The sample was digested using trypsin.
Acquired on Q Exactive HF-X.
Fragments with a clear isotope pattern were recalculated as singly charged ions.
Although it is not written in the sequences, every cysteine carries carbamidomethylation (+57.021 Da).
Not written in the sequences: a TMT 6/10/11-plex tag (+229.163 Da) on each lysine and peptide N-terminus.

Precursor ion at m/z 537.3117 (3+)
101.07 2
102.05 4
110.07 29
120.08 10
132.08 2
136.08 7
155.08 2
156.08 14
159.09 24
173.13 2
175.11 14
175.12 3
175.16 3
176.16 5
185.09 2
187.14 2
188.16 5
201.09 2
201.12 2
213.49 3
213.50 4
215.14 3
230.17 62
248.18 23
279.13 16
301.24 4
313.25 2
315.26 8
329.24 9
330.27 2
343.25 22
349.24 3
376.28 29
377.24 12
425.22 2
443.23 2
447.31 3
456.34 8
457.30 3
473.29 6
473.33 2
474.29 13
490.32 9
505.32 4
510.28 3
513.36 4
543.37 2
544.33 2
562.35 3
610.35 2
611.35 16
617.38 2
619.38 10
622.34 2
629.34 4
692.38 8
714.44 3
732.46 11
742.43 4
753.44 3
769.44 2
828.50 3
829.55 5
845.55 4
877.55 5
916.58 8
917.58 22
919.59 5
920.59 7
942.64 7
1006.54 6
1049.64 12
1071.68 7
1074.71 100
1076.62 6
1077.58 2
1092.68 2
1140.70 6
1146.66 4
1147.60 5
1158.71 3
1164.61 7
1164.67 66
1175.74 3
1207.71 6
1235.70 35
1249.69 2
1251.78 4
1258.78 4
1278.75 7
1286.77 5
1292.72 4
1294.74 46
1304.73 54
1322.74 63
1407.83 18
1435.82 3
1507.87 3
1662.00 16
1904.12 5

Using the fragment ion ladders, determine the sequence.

Charge 3+ and m/z 537.3117 put the neutral mass of the precursor at 1608.913 Da.

Stepping through the b ions from the N-terminus, beginning from a proton (1.007):
b1 377.24: +376.23 = F with the terminal +229.16
b2 490.32: +113.08 = L/I
b4 692.38: +202.06 = a gap that may be A + M, or D + S (this step gives no order)
b5 1049.64: +357.26 = K(+229.16)
b6 1164.67: +115.03 = D
b7 1235.70: +71.03 = A
b8 1322.74: +87.04 = S
b9 1435.82: +113.08 = L/I
(MH+ - H2O) less the final b ion: 156.09 = a gap that may be R, or G + V (this step gives no order)

That gives FL{202.06}KDASL{156.09}; these steps do not settle the rest. Read L as L or I.

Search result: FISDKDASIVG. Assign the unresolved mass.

SD weighs 202.059, for the gap of 202.06.
VG weighs 156.090, for the gap of 156.09.
Peptide mass: 1608.913 Da (calculated).

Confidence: 0.99
Assigned peaks:
mz,ion
120.08,F immonium
175.11,y2
230.17,cleaved tag
349.24,a1
377.24,b1
490.32,b2
544.33,KDA internal
692.38,b4
1049.64,b5
1146.66,b6-18
1164.67,b6
1207.71,a7
1235.70,b7
1294.74,a8
1304.73,b8-18
1322.74,b8
1407.83,a9
1435.82,b9